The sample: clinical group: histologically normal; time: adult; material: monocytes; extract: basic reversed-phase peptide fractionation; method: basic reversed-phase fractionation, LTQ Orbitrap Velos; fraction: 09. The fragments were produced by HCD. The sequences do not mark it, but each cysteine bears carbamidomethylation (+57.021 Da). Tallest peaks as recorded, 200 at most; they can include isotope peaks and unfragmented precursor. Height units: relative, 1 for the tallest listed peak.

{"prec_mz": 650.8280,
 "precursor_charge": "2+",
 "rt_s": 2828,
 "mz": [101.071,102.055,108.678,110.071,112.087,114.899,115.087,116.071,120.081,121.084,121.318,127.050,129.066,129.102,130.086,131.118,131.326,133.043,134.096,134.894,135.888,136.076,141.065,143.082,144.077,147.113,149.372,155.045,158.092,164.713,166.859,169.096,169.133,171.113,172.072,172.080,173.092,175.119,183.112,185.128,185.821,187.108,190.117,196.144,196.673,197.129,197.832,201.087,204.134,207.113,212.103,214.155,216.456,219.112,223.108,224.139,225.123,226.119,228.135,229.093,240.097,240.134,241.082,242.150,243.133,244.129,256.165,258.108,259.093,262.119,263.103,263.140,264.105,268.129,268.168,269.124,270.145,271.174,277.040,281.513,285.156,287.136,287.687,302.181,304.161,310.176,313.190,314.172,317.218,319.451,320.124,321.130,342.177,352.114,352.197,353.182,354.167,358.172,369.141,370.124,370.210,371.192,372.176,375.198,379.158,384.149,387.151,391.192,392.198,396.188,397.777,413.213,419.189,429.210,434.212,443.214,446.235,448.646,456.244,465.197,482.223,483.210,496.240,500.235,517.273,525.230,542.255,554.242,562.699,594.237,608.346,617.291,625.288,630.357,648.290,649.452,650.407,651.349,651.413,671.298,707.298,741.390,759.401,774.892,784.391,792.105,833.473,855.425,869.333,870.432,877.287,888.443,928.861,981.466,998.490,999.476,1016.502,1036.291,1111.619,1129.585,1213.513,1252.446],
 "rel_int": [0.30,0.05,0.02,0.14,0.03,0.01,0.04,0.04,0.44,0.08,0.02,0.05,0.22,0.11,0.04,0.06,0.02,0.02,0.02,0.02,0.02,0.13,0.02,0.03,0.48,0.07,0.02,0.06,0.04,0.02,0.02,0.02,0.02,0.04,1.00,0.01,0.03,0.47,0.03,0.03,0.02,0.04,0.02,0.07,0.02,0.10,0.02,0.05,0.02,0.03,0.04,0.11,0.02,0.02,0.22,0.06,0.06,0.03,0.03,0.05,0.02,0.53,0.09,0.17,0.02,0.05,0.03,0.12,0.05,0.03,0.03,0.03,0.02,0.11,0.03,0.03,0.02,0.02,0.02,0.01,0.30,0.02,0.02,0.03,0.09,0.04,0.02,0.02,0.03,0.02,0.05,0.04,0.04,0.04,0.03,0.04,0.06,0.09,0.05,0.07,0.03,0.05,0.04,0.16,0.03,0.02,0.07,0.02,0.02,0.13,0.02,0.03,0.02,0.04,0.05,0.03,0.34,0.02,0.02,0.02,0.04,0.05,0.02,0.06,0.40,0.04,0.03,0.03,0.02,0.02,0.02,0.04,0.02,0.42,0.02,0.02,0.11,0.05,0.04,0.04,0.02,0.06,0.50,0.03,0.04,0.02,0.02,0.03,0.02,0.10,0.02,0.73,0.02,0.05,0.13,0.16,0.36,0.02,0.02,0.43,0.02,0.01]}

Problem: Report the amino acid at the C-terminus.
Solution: It is arginine (R).

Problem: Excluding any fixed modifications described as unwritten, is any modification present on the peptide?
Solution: Yes (carbamylation on the N-terminus).

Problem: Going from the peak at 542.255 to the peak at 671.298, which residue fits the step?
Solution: Difference 129.043, in line with glutamate (E) (residue mass 129.043).

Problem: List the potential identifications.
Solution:
  [Carbamyl]-QLQEELAAAER [0.99]

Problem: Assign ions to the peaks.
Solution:
175.12  y1
304.16  y2
375.20  y3
446.24  y4
517.27  y5
630.36  y6
759.40  y7
888.44  y8
1016.50  y9
1129.59  y10
172.07  b1
285.16  b2
413.21  b3
542.26  b4
671.30  b5
855.43  b7
158.09  y1-NH3
287.14  y2-NH3
358.17  y3-NH3
429.21  y4-NH3
741.39  y7-H2O
870.43  y8-H2O
998.49  y9-H2O
999.48  y9-NH3
500.24  y9-NH3++
268.13  b2-NH3
396.19  b3-NH3
525.23  b4-NH3
144.08  a1
115.09  int. AA-CO
143.08  int. AA
173.09  int. AE-CO
185.13  int. LA
201.09  int. AE
214.16  int. LQ-CO
225.12  int. EL-H2O
240.10  int. QE-H2O
241.08  int. EE-H2O
242.15  int. LQ
243.13  int. EL
256.17  int. LAA
258.11  int. QE
259.09  int. EE
314.17  int. ELA
353.18  int. LQE-H2O
354.17  int. EEL-H2O
369.14  int. QEE-H2O
371.19  int. LQE
372.18  int. EEL
387.15  int. QEE
443.21  int. EELA
101.07  Q immonium
102.06  E immonium
112.09  R-NH3 immonium

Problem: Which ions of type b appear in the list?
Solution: b1, b2, b3, b4, b5 and b7.

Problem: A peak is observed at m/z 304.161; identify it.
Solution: The peak at m/z 304.161 is assigned to y2, which represents the last 2 residues (ER), charge 1+.